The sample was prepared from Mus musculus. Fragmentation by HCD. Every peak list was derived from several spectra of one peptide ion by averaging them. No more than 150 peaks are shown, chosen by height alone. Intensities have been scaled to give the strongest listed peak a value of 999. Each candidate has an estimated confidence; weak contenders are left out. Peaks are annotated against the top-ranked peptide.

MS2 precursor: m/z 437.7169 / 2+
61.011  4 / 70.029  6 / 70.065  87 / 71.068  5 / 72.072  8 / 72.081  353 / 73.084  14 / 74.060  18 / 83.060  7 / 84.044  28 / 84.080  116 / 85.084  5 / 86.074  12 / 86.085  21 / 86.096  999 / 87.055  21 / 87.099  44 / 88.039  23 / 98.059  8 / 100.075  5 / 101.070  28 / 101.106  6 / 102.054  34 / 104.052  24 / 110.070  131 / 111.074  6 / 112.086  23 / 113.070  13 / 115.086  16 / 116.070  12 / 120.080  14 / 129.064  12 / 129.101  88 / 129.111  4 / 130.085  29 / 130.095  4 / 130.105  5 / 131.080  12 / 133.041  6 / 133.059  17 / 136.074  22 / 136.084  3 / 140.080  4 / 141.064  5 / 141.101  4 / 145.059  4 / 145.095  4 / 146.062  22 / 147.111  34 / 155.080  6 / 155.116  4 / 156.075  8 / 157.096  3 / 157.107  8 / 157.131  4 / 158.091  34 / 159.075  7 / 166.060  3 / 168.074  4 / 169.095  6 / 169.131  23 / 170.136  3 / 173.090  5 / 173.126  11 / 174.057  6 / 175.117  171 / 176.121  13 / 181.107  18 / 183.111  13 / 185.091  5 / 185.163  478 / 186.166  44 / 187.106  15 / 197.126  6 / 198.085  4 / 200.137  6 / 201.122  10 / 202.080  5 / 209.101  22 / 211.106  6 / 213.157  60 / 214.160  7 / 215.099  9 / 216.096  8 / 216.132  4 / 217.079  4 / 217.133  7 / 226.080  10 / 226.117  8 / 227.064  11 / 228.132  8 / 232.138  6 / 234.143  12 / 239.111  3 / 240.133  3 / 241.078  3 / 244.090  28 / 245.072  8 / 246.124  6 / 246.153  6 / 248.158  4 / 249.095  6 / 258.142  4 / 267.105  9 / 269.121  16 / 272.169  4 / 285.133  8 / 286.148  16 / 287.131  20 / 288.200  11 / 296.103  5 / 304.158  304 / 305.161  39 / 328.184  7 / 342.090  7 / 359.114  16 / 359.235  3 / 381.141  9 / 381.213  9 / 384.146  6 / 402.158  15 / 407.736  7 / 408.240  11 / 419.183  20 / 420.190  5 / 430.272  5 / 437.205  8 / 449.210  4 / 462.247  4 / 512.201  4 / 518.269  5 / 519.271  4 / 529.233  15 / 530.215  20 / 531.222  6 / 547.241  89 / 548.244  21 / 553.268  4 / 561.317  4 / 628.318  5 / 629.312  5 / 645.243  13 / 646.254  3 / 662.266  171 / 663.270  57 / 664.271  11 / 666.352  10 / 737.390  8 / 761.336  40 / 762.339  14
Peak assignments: 72.081 imm(V) | 73.084 imm(V)+i | 84.044 imm(E-H2O) | 86.096 imm(L/I) | 87.099 imm(L/I)+i | 88.039 imm(D) | 101.070 imm(Q) | 102.054 imm(E) | 112.086 imm(R-NH3) | 129.111 imm(R) | 157.107 y1-H2O | 158.091 y1-NH3 | 175.117 y1 | 176.121 y1+i | 185.163 a2 | 186.166 a2+i | 187.106 int VD-CO | 213.157 b2 | 214.160 b2+i | 215.099 int VD | 216.096 int DQ-CO | 217.079 int DE-CO | 227.064 int DE-H2O | 244.090 int DQ | 245.072 int DE | 286.148 y2-H2O | 287.131 y2-NH3 | 304.158 y2 | 305.161 y2+i | 328.184 b3 | 359.114 int DQD | 402.158 y3-NH3 | 419.183 y3 | 420.190 y3+i | 529.233 y4-H2O | 530.215 y4-NH3 | 531.222 y4-NH3+i | 547.241 y4 | 548.244 y4+i | 645.243 y5-NH3 | 646.254 y5-NH3+i | 662.266 y5 | 663.270 y5+i | 664.271 y5+2i | 761.336 y6 | 762.339 y6+i
Candidate peptides:
* LVDQDER (99%)
Mods: none; Elemental formula: C35H59N11O15; Calculated monoisotopic mass: 873.4192 Da; Share of listed intensity explained: 72%; Source protein: Complement factor I (Cfi, Q61129); Organism: Mus musculus; Order taken from the database: none